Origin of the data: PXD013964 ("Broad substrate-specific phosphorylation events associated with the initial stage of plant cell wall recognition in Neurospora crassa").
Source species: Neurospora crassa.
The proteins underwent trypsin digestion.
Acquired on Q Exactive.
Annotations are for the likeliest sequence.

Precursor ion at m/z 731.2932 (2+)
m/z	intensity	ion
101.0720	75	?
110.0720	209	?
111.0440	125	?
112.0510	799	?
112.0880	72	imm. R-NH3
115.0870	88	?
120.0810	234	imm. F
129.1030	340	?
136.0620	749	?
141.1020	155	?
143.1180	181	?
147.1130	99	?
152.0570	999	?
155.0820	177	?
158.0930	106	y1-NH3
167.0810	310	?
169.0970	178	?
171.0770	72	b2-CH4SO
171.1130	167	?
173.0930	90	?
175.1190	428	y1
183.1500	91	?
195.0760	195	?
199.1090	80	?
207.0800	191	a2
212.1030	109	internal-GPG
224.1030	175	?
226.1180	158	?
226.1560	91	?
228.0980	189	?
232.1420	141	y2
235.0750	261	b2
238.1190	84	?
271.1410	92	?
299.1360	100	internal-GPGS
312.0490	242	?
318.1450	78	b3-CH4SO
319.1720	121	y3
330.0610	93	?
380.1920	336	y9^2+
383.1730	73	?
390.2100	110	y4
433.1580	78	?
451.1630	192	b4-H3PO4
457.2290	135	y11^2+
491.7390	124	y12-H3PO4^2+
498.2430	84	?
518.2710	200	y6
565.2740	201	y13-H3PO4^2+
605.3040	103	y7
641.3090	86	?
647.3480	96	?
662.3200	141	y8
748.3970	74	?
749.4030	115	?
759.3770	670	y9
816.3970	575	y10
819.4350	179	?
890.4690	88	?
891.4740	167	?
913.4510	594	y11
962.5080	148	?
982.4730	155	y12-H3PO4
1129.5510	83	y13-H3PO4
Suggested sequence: M[Oxidation]SFS[Phospho]PGPGSGAASGR (near certain, 99%)
Modified residues: oxidation on M1 and phosphorylation on S4
Precursor error: -2.5 ppm
Explained intensity: 43%
Source protein: Tetratricopeptide repeat protein 15 (NCU04498, V5IP18)
Protein positions: 119-133
Species: Neurospora crassa
Observed mass: 1460.572 Da
Order not fixed by the main ion series: M1-S2, F3-S4, G10-A11